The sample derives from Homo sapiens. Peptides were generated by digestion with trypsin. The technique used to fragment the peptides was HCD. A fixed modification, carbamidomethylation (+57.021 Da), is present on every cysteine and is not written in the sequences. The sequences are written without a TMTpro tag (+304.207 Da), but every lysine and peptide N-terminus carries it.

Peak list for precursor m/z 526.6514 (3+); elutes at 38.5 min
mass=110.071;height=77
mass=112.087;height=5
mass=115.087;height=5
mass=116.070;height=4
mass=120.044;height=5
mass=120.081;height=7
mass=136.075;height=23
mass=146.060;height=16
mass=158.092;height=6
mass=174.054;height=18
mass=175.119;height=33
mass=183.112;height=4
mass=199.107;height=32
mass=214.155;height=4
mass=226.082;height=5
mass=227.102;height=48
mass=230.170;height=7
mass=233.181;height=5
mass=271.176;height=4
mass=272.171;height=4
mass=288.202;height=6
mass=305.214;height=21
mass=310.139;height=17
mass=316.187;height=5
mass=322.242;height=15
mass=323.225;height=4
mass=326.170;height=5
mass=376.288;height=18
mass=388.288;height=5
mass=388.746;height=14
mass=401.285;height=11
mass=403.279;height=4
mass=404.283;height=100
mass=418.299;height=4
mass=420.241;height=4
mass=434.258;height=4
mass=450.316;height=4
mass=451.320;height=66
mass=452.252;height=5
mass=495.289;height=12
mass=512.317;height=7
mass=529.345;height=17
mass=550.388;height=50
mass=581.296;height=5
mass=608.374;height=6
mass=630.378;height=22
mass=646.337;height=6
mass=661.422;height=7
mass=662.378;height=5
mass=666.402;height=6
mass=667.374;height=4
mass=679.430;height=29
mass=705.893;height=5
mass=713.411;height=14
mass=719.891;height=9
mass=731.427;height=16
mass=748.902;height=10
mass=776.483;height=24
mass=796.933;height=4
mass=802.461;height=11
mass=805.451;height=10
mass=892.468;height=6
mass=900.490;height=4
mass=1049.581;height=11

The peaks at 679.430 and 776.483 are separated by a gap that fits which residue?
It works out to 97.053, which fits proline (P) (residue mass 97.053).

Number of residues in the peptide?
Residue count: 9.

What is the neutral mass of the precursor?
1576.932 Da = 3 × (m/z − 1.00728).

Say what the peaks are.
451.32 → y(1) +K
550.39 → y(2) +V
679.43 → y(3) +E
776.48 → y(4) +P
388.75 → y(4)++
404.28 → b(1) +V
630.38 → b(3) +PE
731.43 → b(4) +T
802.46 → b(5) +A
661.42 → y(3)-H2O
713.41 → b(4)-H2O
376.29 → a(1)
199.11 → PE-CO internal
227.10 → PE internal
326.17 → PEV internal
305.21 → tag ion

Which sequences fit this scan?
VPETAPEVK, probability 0.99